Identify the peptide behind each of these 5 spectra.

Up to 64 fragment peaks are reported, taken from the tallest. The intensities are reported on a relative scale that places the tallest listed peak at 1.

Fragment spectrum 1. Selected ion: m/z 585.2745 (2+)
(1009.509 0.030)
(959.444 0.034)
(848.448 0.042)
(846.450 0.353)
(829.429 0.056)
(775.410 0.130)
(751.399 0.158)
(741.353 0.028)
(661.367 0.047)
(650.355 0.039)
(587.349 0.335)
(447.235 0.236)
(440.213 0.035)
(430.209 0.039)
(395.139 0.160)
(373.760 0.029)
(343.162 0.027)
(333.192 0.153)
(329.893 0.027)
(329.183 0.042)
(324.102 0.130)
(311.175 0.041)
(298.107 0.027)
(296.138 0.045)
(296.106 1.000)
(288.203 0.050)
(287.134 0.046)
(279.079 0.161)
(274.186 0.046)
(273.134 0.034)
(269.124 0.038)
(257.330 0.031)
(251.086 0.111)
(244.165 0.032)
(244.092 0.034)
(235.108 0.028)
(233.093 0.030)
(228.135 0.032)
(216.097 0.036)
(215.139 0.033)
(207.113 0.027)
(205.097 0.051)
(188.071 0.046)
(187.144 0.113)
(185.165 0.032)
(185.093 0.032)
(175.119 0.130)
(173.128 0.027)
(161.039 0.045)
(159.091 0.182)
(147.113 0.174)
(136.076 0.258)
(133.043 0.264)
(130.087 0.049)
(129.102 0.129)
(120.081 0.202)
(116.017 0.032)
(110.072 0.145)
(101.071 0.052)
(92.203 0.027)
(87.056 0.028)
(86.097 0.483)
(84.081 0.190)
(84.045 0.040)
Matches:
1. C[+57.0215]YANTINWK (confidence 0.99)
Chemical formula: C52H76N14O15S
Calculated mass: 1168.5335 Da
Share of listed intensity explained: 67%
Cleavages seen: 7 of 8
Assignments:
(1009.509 0.030) <y8>
(959.444 0.034) <none>
(848.448 0.042) <none>
(846.450 0.353) <y7>
(829.429 0.056) <y7-17>
(775.410 0.130) <y6>
(751.399 0.158) <none>
(741.353 0.028) <none>
(661.367 0.047) <y5>
(650.355 0.039) <none>
(587.349 0.335) <none>
(447.235 0.236) <y3>
(440.213 0.035) <none>
(430.209 0.039) <y3-17>
(395.139 0.160) <b3>
(373.760 0.029) <none>
(343.162 0.027) <none>
(333.192 0.153) <y2>
(329.893 0.027) <none>
(329.183 0.042) <internal NTI>
(324.102 0.130) <b2>
(311.175 0.041) <none>
(298.107 0.027) <none>
(296.138 0.045) <none>
(296.106 1.000) <a2>
(288.203 0.050) <none>
(287.134 0.046) <internal ANT>
(279.079 0.161) <none>
(274.186 0.046) <none>
(273.134 0.034) <none>
(269.124 0.038) <internal ANT-18>
(257.330 0.031) <none>
(251.086 0.111) <none>
(244.165 0.032) <none>
(244.092 0.034) <none>
(235.108 0.028) <internal YA>
(233.093 0.030) <none>
(228.135 0.032) <internal IN>
(216.097 0.036) <internal NT>
(215.139 0.033) <internal TI>
(207.113 0.027) <internal YA-28>
(205.097 0.051) <none>
(188.071 0.046) <none>
(187.144 0.113) <internal TI-28>
(185.165 0.032) <none>
(185.093 0.032) <none>
(175.119 0.130) <none>
(173.128 0.027) <none>
(161.039 0.045) <none>
(159.091 0.182) <Imm-W>
(147.113 0.174) <y1>
(136.076 0.258) <Imm-Y>
(133.043 0.264) <a1>
(130.087 0.049) <y1-17>
(129.102 0.129) <y1-18>
(120.081 0.202) <none>
(116.017 0.032) <none>
(110.072 0.145) <none>
(101.071 0.052) <none>
(92.203 0.027) <none>
(87.056 0.028) <Imm-N>
(86.097 0.483) <Imm-L/I>
(84.081 0.190) <Imm-K-17>
(84.045 0.040) <none>

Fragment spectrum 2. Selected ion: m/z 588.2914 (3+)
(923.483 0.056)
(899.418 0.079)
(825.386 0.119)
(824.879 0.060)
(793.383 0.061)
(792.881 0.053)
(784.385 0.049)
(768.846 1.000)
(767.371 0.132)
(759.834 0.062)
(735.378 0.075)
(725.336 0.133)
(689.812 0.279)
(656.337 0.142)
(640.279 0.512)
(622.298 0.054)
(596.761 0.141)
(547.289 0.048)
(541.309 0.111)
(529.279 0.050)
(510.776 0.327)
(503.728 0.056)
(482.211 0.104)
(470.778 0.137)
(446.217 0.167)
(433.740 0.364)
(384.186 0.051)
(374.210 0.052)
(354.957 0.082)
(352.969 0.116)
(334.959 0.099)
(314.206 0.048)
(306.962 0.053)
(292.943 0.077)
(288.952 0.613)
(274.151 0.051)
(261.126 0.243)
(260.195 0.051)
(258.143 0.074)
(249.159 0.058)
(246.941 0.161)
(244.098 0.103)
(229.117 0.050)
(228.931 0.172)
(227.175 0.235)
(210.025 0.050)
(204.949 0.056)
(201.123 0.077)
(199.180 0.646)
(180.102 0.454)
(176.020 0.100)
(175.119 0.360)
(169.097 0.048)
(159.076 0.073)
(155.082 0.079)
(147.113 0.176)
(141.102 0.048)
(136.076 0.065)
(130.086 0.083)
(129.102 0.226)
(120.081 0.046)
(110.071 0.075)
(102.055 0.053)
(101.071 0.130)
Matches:
1. LLSAVSGEDTQDRTDR (confidence 0.99)
Chemical formula: C70H119N23O30
Calculated mass: 1761.8493 Da
Share of listed intensity explained: 45%
Cleavages seen: 10 of 15
Assignments:
(923.483 0.056) <none>
(899.418 0.079) <none>
(825.386 0.119) <y15^2+>
(824.879 0.060) <none>
(793.383 0.061) <none>
(792.881 0.053) <none>
(784.385 0.049) <none>
(768.846 1.000) <y14^2+>
(767.371 0.132) <none>
(759.834 0.062) <y14-18^2+>
(735.378 0.075) <none>
(725.336 0.133) <y13^2+>
(689.812 0.279) <y12^2+>
(656.337 0.142) <none>
(640.279 0.512) <y11^2+>
(622.298 0.054) <none>
(596.761 0.141) <y10^2+>
(547.289 0.048) <y4>
(541.309 0.111) <none>
(529.279 0.050) <y4-18>
(510.776 0.327) <none>
(503.728 0.056) <y8^2+>
(482.211 0.104) <none>
(470.778 0.137) <none>
(446.217 0.167) <y7^2+>
(433.740 0.364) <none>
(384.186 0.051) <none>
(374.210 0.052) <none>
(354.957 0.082) <none>
(352.969 0.116) <none>
(334.959 0.099) <none>
(314.206 0.048) <b3>
(306.962 0.053) <none>
(292.943 0.077) <none>
(288.952 0.613) <none>
(274.151 0.051) <y4^2+>
(261.126 0.243) <none>
(260.195 0.051) <none>
(258.143 0.074) <internal SAV>
(249.159 0.058) <none>
(246.941 0.161) <none>
(244.098 0.103) <none>
(229.117 0.050) <none>
(228.931 0.172) <none>
(227.175 0.235) <b2>
(210.025 0.050) <none>
(204.949 0.056) <none>
(201.123 0.077) <internal LS>
(199.180 0.646) <a2>
(180.102 0.454) <none>
(176.020 0.100) <none>
(175.119 0.360) <y1>
(169.097 0.048) <none>
(159.076 0.073) <internal SA>
(155.082 0.079) <none>
(147.113 0.176) <none>
(141.102 0.048) <none>
(136.076 0.065) <none>
(130.086 0.083) <none>
(129.102 0.226) <none>
(120.081 0.046) <none>
(110.071 0.075) <none>
(102.055 0.053) <Imm-E>
(101.071 0.130) <Imm-Q>

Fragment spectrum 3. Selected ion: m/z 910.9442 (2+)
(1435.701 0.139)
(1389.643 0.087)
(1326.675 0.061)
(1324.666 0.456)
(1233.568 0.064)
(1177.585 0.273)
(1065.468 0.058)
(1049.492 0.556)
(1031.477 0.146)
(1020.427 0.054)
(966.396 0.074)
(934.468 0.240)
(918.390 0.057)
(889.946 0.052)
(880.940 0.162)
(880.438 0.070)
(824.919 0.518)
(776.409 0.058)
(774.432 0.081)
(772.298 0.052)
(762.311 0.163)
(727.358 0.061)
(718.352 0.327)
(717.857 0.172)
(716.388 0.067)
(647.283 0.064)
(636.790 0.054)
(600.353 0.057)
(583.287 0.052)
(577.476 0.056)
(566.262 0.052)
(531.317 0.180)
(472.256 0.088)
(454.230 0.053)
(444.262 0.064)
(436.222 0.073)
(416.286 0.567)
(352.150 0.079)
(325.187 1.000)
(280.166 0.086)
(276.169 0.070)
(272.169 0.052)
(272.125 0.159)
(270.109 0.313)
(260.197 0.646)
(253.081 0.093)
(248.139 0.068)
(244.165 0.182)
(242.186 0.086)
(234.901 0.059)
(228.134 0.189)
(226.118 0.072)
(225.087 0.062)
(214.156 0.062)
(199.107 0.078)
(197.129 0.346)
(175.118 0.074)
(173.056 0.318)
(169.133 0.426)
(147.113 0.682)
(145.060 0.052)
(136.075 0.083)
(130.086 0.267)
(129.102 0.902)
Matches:
1. [+43.0058]-EPVQFKDC[+57.0215]GSVDGVIK (confidence 0.99)
Chemical formula: C78H125N21O27S
Calculated mass: 1819.8774 Da
Share of listed intensity explained: 78%
Cleavages seen: 11 of 15
Assignments:
(1435.701 0.139) <y13-17>
(1389.643 0.087) <none>
(1326.675 0.061) <none>
(1324.666 0.456) <y12>
(1233.568 0.064) <none>
(1177.585 0.273) <y11>
(1065.468 0.058) <none>
(1049.492 0.556) <y10>
(1031.477 0.146) <y10-18>
(1020.427 0.054) <none>
(966.396 0.074) <none>
(934.468 0.240) <y9>
(918.390 0.057) <none>
(889.946 0.052) <none>
(880.940 0.162) <none>
(880.438 0.070) <none>
(824.919 0.518) <y15^2+>
(776.409 0.058) <none>
(774.432 0.081) <y8>
(772.298 0.052) <none>
(762.311 0.163) <none>
(727.358 0.061) <none>
(718.352 0.327) <y13-17^2+>
(717.857 0.172) <y13-18^2+>
(716.388 0.067) <none>
(647.283 0.064) <none>
(636.790 0.054) <b11-18^2+>
(600.353 0.057) <internal PVQFK>
(583.287 0.052) <none>
(577.476 0.056) <none>
(566.262 0.052) <none>
(531.317 0.180) <y5>
(472.256 0.088) <internal PVQF>
(454.230 0.053) <none>
(444.262 0.064) <none>
(436.222 0.073) <none>
(416.286 0.567) <y4>
(352.150 0.079) <none>
(325.187 1.000) <internal PVQ>
(280.166 0.086) <none>
(276.169 0.070) <internal FK>
(272.169 0.052) <none>
(272.125 0.159) <internal VDG>
(270.109 0.313) <b2>
(260.197 0.646) <y2>
(253.081 0.093) <none>
(248.139 0.068) <none>
(244.165 0.182) <none>
(242.186 0.086) <y2-18>
(234.901 0.059) <none>
(228.134 0.189) <internal VQ>
(226.118 0.072) <none>
(225.087 0.062) <none>
(214.156 0.062) <none>
(199.107 0.078) <none>
(197.129 0.346) <internal PV>
(175.118 0.074) <none>
(173.056 0.318) <b1>
(169.133 0.426) <internal PV-28>
(147.113 0.682) <y1>
(145.060 0.052) <a1>
(136.075 0.083) <none>
(130.086 0.267) <y1-17>
(129.102 0.902) <y1-18>

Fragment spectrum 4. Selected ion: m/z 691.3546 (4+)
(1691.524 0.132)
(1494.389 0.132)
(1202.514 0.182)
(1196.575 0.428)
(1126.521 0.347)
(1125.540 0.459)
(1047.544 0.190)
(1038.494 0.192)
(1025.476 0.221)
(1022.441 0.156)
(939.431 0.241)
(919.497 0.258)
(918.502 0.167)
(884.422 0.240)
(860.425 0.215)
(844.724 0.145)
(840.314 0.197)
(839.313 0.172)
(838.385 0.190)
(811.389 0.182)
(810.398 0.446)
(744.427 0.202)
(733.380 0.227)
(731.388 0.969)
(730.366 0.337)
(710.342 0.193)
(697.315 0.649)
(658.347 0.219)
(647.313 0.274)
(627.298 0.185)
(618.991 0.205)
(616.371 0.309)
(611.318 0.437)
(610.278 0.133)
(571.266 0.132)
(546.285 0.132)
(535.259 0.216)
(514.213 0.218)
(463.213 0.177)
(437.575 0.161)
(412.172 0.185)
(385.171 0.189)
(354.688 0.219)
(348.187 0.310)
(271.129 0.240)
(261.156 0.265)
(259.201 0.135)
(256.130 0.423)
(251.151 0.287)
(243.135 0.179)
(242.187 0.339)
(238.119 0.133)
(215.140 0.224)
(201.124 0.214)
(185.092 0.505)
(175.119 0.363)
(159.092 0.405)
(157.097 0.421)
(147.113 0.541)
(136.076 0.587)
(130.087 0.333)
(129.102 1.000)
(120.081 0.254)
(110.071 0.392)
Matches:
1. [+42.0106]-TAIFKRHSAEAKSPASDLLSFDSNK (confidence 0.90)
Chemical formula: C121H192N34O40
Calculated mass: 2761.4035 Da
Share of listed intensity explained: 35%
Cleavages seen: 11 of 24
Assignments:
(1691.524 0.132) <none>
(1494.389 0.132) <none>
(1202.514 0.182) <none>
(1196.575 0.428) <y11>
(1126.521 0.347) <none>
(1125.540 0.459) <y10>
(1047.544 0.190) <none>
(1038.494 0.192) <y9>
(1025.476 0.221) <none>
(1022.441 0.156) <none>
(939.431 0.241) <none>
(919.497 0.258) <none>
(918.502 0.167) <none>
(884.422 0.240) <none>
(860.425 0.215) <none>
(844.724 0.145) <none>
(840.314 0.197) <none>
(839.313 0.172) <none>
(838.385 0.190) <none>
(811.389 0.182) <none>
(810.398 0.446) <y7>
(744.427 0.202) <none>
(733.380 0.227) <none>
(731.388 0.969) <none>
(730.366 0.337) <none>
(710.342 0.193) <none>
(697.315 0.649) <y6>
(658.347 0.219) <none>
(647.313 0.274) <y12^2+>
(627.298 0.185) <none>
(618.991 0.205) <none>
(616.371 0.309) <none>
(611.318 0.437) <none>
(610.278 0.133) <y5>
(571.266 0.132) <none>
(546.285 0.132) <none>
(535.259 0.216) <none>
(514.213 0.218) <none>
(463.213 0.177) <y4>
(437.575 0.161) <none>
(412.172 0.185) <none>
(385.171 0.189) <none>
(354.688 0.219) <none>
(348.187 0.310) <y3>
(271.129 0.240) <none>
(261.156 0.265) <y2>
(259.201 0.135) <none>
(256.130 0.423) <internal SPA>
(251.151 0.287) <none>
(243.135 0.179) <none>
(242.187 0.339) <none>
(238.119 0.133) <internal SPA-18>
(215.140 0.224) <none>
(201.124 0.214) <none>
(185.092 0.505) <none>
(175.119 0.363) <none>
(159.092 0.405) <none>
(157.097 0.421) <none>
(147.113 0.541) <y1>
(136.076 0.587) <none>
(130.087 0.333) <y1-17>
(129.102 1.000) <y1-18>
(120.081 0.254) <Imm-F>
(110.071 0.392) <Imm-H>

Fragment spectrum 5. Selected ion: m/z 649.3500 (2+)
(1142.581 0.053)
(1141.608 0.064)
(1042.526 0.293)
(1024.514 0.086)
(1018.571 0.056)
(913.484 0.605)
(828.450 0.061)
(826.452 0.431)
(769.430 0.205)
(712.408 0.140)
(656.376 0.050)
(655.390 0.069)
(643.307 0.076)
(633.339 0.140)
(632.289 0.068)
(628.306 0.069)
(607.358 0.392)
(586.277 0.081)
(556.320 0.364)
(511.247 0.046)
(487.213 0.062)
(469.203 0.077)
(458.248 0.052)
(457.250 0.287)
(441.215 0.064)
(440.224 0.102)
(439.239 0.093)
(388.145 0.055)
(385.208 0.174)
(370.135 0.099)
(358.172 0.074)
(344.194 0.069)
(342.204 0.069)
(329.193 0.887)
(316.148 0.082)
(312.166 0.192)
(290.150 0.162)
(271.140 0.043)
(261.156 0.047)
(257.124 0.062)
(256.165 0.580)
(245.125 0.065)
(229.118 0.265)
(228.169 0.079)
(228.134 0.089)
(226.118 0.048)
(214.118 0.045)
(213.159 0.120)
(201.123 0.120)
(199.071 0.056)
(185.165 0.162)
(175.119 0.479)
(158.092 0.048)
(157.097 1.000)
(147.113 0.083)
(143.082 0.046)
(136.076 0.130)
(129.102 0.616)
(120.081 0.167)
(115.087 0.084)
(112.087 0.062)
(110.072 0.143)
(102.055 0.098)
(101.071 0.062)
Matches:
1. [+43.0058]-LVESGGGVVQPGR (confidence 0.99)
Chemical formula: C54H92N18O19
Calculated mass: 1296.6786 Da
Share of listed intensity explained: 73%
Cleavages seen: 11 of 12
Assignments:
(1142.581 0.053) <none>
(1141.608 0.064) <none>
(1042.526 0.293) <y11>
(1024.514 0.086) <y11-18>
(1018.571 0.056) <none>
(913.484 0.605) <y10>
(828.450 0.061) <none>
(826.452 0.431) <y9>
(769.430 0.205) <y8>
(712.408 0.140) <y7>
(656.376 0.050) <none>
(655.390 0.069) <y6>
(643.307 0.076) <b7>
(633.339 0.140) <none>
(632.289 0.068) <none>
(628.306 0.069) <none>
(607.358 0.392) <none>
(586.277 0.081) <b6>
(556.320 0.364) <y5>
(511.247 0.046) <b5-18>
(487.213 0.062) <none>
(469.203 0.077) <none>
(458.248 0.052) <none>
(457.250 0.287) <y4>
(441.215 0.064) <none>
(440.224 0.102) <y4-17>
(439.239 0.093) <y4-18>
(388.145 0.055) <none>
(385.208 0.174) <b3>
(370.135 0.099) <none>
(358.172 0.074) <none>
(344.194 0.069) <none>
(342.204 0.069) <none>
(329.193 0.887) <y3>
(316.148 0.082) <internal VES>
(312.166 0.192) <y3-17>
(290.150 0.162) <none>
(271.140 0.043) <internal GGGV>
(261.156 0.047) <none>
(257.124 0.062) <none>
(256.165 0.580) <b2>
(245.125 0.065) <none>
(229.118 0.265) <internal VE>
(228.169 0.079) <a2>
(228.134 0.089) <internal VQ>
(226.118 0.048) <internal QP>
(214.118 0.045) <internal GGV>
(213.159 0.120) <none>
(201.123 0.120) <internal VE-28>
(199.071 0.056) <none>
(185.165 0.162) <none>
(175.119 0.479) <y1>
(158.092 0.048) <y1-17>
(157.097 1.000) <b1>
(147.113 0.083) <none>
(143.082 0.046) <none>
(136.076 0.130) <none>
(129.102 0.616) <a1>
(120.081 0.167) <none>
(115.087 0.084) <none>
(112.087 0.062) <Imm-R-17>
(110.072 0.143) <none>
(102.055 0.098) <Imm-E>
(101.071 0.062) <Imm-Q>

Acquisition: Derived from Homo sapiens. Peptide fragmentation: HCD.